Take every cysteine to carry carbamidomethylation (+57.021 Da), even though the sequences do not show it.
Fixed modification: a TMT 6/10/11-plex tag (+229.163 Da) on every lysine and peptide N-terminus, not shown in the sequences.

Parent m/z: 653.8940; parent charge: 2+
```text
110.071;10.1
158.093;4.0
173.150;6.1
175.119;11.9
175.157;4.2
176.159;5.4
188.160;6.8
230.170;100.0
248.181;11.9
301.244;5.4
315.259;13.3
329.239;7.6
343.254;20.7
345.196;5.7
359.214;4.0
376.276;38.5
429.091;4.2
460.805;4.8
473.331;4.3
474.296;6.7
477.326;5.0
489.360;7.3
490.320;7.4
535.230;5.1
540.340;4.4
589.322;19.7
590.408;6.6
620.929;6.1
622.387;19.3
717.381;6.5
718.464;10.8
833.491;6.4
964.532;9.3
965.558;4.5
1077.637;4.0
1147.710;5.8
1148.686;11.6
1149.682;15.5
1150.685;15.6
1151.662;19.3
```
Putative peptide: IMDQTLK - 99%
Modifications: only the fixed ones | Calculated mass: 1305.7732 Da | Precursor mass error: +0.2 ppm | Bonds covered: 6 of 6 | Residues whose order the peaks leave open: none
Fragment annotation:
  230.170 whole tag
  315.259 a1
  343.254 b1
  376.276 y1
  474.296 b2
  489.360 y2
  589.322 b3
  590.408 y3
  717.381 b4
  718.464 y4
  833.491 y5
  964.532 y6

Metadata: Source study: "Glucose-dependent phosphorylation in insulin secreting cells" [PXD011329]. Source organism: Rattus norvegicus. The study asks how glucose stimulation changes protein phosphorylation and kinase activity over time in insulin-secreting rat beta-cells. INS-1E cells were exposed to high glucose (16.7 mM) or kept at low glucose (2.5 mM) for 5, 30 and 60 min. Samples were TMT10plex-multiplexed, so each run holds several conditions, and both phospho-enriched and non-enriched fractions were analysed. The sample: strain: INS-1E; material: cell lysate; medium: Krebs-Ringer bicarbonate HEPES buffer; multiplexed conditions: high glucose 16.7 mM and low glucose 2.5 mM at 5, 30 and 60 min. Protein cleavage by trypsin. Source instrument: LTQ Orbitrap Elite.